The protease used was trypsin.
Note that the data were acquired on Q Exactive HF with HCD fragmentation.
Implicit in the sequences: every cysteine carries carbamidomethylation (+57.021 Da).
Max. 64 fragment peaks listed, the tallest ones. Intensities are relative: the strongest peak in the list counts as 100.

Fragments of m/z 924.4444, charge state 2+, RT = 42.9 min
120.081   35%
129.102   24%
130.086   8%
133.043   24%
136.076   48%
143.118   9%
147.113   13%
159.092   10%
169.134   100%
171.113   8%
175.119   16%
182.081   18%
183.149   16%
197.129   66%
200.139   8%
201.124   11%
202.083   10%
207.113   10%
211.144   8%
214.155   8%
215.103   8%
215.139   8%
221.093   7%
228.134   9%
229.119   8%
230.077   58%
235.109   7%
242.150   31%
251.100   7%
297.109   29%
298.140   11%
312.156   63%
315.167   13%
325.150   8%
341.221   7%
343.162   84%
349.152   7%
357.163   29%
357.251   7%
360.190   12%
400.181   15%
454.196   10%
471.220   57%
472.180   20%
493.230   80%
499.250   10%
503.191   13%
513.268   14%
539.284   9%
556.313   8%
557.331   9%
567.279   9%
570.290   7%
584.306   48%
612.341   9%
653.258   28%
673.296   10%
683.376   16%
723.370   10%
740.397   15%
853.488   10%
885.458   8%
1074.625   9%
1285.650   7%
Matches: {"NDIQIVGINDLCPVDY": "99%"}
Molecular formula: C80H126N20O28S | Theoretical neutral mass: 1846.8771 Da | Precursor error: -1.6 ppm | Bonds covered: 11 of 15 | Neutral mass: 1846.874 Da | Termini: one end was not made by the enzyme | Residues the ladder does not order: N1-D2, N9-L11, P13-V14
Peak identities: 133.04 [Imm-C(cam)], 136.08 [Imm-Y], 143.12 [internal-GI-CO], 169.13 [internal-PV-CO], 171.11 [internal-GI], 182.08 [y1], 197.13 [internal-PV], 200.14 [internal-IN-CO], 201.12 [internal-DI-CO], 202.08 [a2], 214.16 [internal-IQ-CO], 215.10 [internal-VD], 228.13 [internal-IN], 229.12 [internal-DI], 230.08 [b2], 242.15 [internal-IQ], 297.11 [y2], 312.16 [internal-PVD], 315.17 [a3], 325.15 [b3-H2O], 341.22 [internal-QIV], 343.16 [b3], 357.16 [internal-CPV], 400.18 [internal-GIND], 454.20 [b4-NH3], 471.22 [b4], 493.23 [y4], 503.19 [internal-NDLC], 556.31 [a5], 567.28 [b5-NH3], 584.31 [b5], 653.26 [y5], 683.38 [b6], 723.37 [b7-NH3], 740.40 [b7], 853.49 [b8]